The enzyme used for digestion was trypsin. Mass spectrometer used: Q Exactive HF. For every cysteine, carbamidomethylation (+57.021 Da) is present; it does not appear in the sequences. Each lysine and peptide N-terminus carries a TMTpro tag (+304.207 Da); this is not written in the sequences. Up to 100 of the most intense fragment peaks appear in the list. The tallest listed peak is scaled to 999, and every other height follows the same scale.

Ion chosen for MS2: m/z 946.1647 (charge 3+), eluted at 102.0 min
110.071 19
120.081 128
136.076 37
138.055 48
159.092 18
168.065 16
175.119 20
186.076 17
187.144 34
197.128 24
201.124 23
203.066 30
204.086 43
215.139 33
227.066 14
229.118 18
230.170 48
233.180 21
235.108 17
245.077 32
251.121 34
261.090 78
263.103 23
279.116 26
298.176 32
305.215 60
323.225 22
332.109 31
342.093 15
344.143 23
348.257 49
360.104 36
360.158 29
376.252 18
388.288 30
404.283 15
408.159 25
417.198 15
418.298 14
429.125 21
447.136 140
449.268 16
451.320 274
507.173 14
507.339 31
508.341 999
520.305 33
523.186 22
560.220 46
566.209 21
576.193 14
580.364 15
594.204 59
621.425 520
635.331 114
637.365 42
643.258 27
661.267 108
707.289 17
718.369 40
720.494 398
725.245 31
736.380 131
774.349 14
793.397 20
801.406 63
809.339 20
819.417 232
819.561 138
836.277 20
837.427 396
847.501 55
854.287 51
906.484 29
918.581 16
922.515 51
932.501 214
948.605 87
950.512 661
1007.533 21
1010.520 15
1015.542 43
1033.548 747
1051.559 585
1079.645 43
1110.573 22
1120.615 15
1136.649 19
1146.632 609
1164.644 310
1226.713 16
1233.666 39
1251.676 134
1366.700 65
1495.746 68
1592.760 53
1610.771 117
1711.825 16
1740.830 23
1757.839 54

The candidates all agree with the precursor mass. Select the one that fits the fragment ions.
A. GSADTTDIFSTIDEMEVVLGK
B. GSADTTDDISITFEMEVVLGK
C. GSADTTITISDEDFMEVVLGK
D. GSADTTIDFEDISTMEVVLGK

C fits best. The b and y ions that match come to 13 for A, 13 for B, 21 for C and 14 for D.

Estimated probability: 99%
Peak assignments:
m/z 120.081: imm. F
m/z 187.144: internal TI-28
m/z 197.128: internal TI-18
m/z 201.124: internal IS
m/z 203.066: internal SD
m/z 215.139: internal TI
m/z 227.066: internal DE-18
m/z 229.118: internal EV
m/z 235.108: internal DF-28
m/z 245.077: internal DE
m/z 251.121: internal FM-28
m/z 261.090: internal ME
m/z 263.103: internal DF
m/z 279.116: internal FM
m/z 305.215: intact tag
m/z 332.109: internal SDE
m/z 342.093: internal DED-18
m/z 360.104: internal DED
m/z 360.158: internal MEV
m/z 408.159: internal FME
m/z 417.198: internal TISD
m/z 447.136: internal SDED
m/z 449.268: b2
m/z 451.320: y1
m/z 507.173: internal DEDF
m/z 508.341: y2
m/z 520.305: b3
m/z 523.186: internal EDFM
m/z 621.425: y3
m/z 635.331: b4
m/z 718.369: b5-18
m/z 720.494: y4
m/z 736.380: b5
m/z 819.417: b6-18
m/z 819.561: y5
m/z 837.427: b6
m/z 922.515: a7
m/z 932.501: b7-18
m/z 948.605: y6
m/z 950.512: b7
m/z 1033.548: b8-18
m/z 1051.559: b8
m/z 1079.645: y7
m/z 1136.649: a9
m/z 1146.632: b9-18
m/z 1164.644: b9
m/z 1226.713: y8
m/z 1233.666: b10-18
m/z 1251.676: b10
m/z 1366.700: b11
m/z 1495.746: b12
m/z 1592.760: b13-18
m/z 1610.771: b13
m/z 1757.839: b14